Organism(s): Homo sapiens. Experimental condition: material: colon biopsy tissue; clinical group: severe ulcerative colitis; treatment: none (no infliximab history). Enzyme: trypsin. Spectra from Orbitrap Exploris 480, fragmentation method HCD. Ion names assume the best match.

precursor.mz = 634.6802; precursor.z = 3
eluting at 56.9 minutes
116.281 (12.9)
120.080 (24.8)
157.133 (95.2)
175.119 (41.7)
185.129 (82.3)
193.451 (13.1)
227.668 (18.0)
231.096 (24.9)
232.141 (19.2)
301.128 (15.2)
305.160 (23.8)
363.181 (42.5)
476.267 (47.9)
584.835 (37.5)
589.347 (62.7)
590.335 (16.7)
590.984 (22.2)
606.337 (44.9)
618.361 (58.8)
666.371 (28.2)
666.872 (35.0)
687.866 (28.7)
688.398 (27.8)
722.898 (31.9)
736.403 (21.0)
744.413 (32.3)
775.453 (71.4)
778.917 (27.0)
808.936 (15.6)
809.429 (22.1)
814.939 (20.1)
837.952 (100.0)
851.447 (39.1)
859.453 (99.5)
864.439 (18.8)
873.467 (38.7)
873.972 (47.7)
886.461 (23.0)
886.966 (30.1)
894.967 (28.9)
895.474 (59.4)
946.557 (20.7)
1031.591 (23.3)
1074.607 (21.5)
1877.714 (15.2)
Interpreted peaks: y1 at 175.119, y2 at 232.141, y3 at 363.181, y4 at 476.267, y5 at 589.347, y7 at 775.453, y8 at 946.557, y9 at 1074.607, y10 2+ at 606.337, y11 2+ at 687.866, y12 2+ at 744.413, y13 2+ at 808.936, y14 2+ at 859.453, y15 2+ at 894.967, b2 at 185.129, y15-NH3 2+ at 886.461, a2 at 157.133, TE internal at 231.096, YH internal at 301.128, y15-NH3 2+ isotope at 886.966, y15 2+ isotope at 895.474
Putative peptide: LATELYHQK[+43.0058]SVLIMGR 0.90
Mods: carbamylation on K9
Elemental formula: C84H140N24O24S
Precursor error: -0.3 ppm
Bonds covered: 14 of 15
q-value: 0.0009
Protein match: Glutamine--fructose-6-phosphate aminotransferase [isomerizing] 1 (GFPT1, Q06210)
Order taken from the database: S10-V11